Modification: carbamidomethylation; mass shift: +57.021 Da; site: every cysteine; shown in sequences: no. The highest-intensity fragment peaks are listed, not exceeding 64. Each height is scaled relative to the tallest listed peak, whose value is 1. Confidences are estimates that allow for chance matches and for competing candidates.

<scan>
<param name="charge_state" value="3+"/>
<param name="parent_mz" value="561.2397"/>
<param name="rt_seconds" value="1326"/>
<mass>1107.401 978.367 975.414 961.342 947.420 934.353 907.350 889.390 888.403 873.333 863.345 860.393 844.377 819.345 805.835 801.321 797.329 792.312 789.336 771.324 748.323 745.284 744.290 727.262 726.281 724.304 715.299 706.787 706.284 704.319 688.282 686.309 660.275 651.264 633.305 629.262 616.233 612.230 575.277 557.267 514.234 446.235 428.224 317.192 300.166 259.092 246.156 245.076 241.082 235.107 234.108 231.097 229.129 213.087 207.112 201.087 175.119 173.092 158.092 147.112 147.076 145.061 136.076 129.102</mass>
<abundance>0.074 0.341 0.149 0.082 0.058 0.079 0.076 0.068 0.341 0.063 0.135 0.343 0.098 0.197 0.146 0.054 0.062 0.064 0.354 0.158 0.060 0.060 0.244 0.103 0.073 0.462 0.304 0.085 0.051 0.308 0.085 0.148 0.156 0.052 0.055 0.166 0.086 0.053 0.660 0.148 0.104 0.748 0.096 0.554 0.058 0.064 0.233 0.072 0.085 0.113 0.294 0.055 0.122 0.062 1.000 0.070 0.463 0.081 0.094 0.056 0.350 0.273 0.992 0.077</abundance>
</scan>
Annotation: [(136.076, "Imm-Y"), (158.092, "y1-17"), (173.092, "internal-EA-28"), (175.119, "y1"), (201.087, "internal-EA"), (207.112, "a2"), (229.129, "y2-17"), (231.097, "internal-EE-28"), (235.107, "b2"), (241.082, "internal-EE-18"), (245.076, "internal-DE"), (246.156, "y2"), (259.092, "internal-EE"), (300.166, "y3-17"), (317.192, "y3"), (428.224, "y4-18"), (446.235, "y4"), (514.234, "internal-QRND"), (557.267, "y5-18"), (575.277, "y5"), (633.305, "b5"), (651.264, "y11-18^2"), (660.275, "y11^2"), (686.309, "y6-18"), (704.319, "y6"), (715.299, "y12-18^2"), (724.304, "y12^2"), (797.329, "y13-17^2"), (805.835, "y13^2"), (819.345, "y7")]
Shortlist:
#1 AYQRNDDDEEEAAR [0.99]
Modified residues: none
Formula: C66H100N22O30
Share of listed intensity explained: 62%
Bond coverage: 11 of 13
Protein: Caldesmon (CALD1, Q05682)
Residues: 26-39
Measured neutral mass: 1680.697 Da

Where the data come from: Material from Homo sapiens was analysed. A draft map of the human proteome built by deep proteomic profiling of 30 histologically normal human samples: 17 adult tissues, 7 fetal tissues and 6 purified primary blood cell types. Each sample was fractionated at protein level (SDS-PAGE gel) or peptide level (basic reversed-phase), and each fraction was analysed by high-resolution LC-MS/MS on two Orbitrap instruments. How were the ions fragmented? By HCD.